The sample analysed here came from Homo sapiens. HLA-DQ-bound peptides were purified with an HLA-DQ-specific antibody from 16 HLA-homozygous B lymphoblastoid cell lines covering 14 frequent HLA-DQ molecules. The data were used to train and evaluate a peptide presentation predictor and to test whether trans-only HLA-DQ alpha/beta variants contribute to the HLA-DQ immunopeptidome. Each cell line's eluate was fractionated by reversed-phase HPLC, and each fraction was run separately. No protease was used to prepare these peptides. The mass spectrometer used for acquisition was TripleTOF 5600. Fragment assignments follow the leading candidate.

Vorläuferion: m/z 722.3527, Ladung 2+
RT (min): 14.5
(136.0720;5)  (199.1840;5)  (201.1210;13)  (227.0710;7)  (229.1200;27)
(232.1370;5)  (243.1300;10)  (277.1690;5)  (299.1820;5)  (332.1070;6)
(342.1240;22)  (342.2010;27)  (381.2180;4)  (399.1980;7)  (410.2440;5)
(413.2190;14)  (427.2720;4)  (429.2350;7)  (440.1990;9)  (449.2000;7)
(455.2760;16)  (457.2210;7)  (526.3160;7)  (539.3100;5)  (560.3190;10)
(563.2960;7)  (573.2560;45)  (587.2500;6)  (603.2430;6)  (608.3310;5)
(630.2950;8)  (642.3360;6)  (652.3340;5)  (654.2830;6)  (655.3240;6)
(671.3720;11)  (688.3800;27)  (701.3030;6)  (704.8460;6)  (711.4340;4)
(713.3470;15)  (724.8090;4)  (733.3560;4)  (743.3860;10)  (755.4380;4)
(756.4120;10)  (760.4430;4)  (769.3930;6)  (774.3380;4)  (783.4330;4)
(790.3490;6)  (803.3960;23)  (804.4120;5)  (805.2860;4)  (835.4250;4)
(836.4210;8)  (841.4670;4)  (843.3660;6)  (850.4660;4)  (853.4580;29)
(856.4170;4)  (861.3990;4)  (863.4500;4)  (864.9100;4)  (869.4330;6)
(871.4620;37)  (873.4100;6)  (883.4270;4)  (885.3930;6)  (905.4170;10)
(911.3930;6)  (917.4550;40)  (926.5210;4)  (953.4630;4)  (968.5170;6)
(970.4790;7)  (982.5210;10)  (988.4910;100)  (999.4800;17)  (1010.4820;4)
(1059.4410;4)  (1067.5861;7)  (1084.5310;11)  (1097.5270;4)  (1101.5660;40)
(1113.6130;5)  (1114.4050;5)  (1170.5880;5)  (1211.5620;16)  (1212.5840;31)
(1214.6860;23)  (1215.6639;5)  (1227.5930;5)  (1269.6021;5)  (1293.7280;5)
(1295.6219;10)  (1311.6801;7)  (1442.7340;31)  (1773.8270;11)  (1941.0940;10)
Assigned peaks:
b2-H2O 227.0710
y2 232.1370
b3 332.1070
PED internal 342.1240
KGLQ internal 427.2720
y5 573.2560
b6 630.2950
y6 701.3030
p-H2O^2 713.3470
b7 743.3860
b8-H2O 853.4580
b8 871.4620
b9 968.5170
y9-NH3 982.5210
y9 999.4800
b10 1097.5270
b11 1212.5840
b12 1311.6801
Candidate peptides:
* EDSIKGLQPEDVN - confident
Chemical formula: C60H98N16O25 | Error: +1.3 ppm | Matched intensity: 25% | Bond coverage: 9 of 12 | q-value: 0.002 | Protein match: Sodium/myo-inositol cotransporter (SLC5A3, P53794) | Protein positions: 592-604 | Observed mass: 1442.691 Da